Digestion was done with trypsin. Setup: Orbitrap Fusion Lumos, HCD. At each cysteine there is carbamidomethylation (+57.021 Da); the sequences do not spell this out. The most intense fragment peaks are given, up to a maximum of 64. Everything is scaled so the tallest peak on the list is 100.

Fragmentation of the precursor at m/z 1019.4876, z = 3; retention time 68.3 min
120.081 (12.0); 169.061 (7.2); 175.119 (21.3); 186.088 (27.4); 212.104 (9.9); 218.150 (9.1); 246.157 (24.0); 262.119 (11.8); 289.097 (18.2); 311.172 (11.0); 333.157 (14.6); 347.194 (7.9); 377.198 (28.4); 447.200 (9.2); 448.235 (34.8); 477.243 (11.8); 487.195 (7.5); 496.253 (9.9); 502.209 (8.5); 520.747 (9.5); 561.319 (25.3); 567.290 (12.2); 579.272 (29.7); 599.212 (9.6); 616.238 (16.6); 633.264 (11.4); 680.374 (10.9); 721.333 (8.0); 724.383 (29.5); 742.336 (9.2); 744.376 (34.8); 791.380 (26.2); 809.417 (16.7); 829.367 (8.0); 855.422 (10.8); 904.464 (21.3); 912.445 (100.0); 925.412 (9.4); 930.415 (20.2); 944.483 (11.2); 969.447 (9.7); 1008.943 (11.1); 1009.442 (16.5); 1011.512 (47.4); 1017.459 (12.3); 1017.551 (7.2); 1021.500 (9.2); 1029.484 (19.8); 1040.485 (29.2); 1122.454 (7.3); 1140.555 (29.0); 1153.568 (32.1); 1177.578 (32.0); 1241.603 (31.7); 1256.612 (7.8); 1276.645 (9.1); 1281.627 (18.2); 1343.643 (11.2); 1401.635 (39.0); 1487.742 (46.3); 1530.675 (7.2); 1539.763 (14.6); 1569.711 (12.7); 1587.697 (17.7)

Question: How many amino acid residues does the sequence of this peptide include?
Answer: It contains 27 residues.

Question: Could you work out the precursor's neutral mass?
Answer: (m/z − 1.00728) × 3 = 3055.441 Da.

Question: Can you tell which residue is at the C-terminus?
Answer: K = lysine.

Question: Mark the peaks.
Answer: {"218.150": "y2 +AK", "347.194": "y3 +E", "791.380": "y7", "904.464": "y8 +I", "1017.551": "y9 +I", "1177.578": "y10 +C", "1276.645": "y11 +V", "1487.742": "y13 +PN", "744.376": "y13++", "496.253": "b5", "567.290": "b6 +A", "680.374": "b7 +L", "809.417": "b8 +E", "969.447": "b9 +C", "1040.485": "b10 +A", "520.747": "b10++", "1153.568": "b11 +L", "1281.627": "b12 +Q", "721.333": "b13++ +C", "1569.711": "b14 +Q", "311.172": "PNV internal"}

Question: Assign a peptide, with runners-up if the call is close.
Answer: SASHIALECALQCQPNVCIISEEVEAK
Reliability: almost certain
Alternative assignments: none

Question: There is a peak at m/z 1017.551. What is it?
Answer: Ion y9 is the peak at m/z 1017.551: the last 9 residues (IISEEVEAK), charge 1+.

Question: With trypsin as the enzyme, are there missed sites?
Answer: Zero.

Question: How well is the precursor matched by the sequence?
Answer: Calc. m/z 1019.4877, error -0.1 ppm.

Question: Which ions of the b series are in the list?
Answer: b5, b6, b7, b8, b9, b10, b11, b12, b13 and b14.